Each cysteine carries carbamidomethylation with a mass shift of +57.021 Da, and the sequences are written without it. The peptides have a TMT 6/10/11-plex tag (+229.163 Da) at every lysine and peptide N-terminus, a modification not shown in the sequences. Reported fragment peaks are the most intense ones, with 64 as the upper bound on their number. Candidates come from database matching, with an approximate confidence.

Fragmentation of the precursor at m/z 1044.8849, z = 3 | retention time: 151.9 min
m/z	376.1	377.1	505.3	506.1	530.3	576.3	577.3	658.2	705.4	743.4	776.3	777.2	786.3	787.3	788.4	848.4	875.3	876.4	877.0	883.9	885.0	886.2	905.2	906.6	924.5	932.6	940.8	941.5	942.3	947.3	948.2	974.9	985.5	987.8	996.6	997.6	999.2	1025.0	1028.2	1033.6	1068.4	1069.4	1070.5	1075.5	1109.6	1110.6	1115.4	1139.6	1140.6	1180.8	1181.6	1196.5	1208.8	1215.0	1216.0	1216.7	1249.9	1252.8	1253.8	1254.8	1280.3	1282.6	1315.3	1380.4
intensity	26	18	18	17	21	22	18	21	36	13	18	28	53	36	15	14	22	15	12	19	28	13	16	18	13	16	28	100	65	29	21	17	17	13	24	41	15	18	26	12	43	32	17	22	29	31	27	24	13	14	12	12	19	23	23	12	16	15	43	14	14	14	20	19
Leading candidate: EDALQPLLATDEQNILAYEAEAEK
Posterior probability: 99%
PTMs: only the fixed ones
Molecular formula: C132[13C]8H224N30[15N]2O48
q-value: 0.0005
Protein match: Chromosome segregation protein SMC (PAPYR_5194, A0ABQ8UN52)
Location: 25-48
Observed mass: 3131.633 Da
Order not fixed by the main ion series: E1-L4, P6-L7, A9-I15, Y18-E19
Identified fragments:
  376.1 y1
  505.3 y2
  576.3 y3
  705.4 y4
  776.3 y5
  1068.4 y7
  1139.6 y8
  658.2 b4
  786.3 b5
  996.6 b7
  1109.6 b8
  941.5 b15 2+
  997.6 b16 2+
  1215.0 b20 2+
  875.3 b14-H2O 2+
  1069.4 y7 isotope
  1140.6 y8 isotope

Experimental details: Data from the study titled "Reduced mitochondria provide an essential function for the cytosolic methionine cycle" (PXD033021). organism=Paratrimastix pyriformis. Recorded for this sample: material: cells; tmt channels: differential centrifugation subcellular fractions (LOPIT). Peptides were generated by digestion with trypsin. Data were collected with CID fragmentation on Orbitrap Fusion. Fragment masses are of low resolution, good to about 0.5 m/z.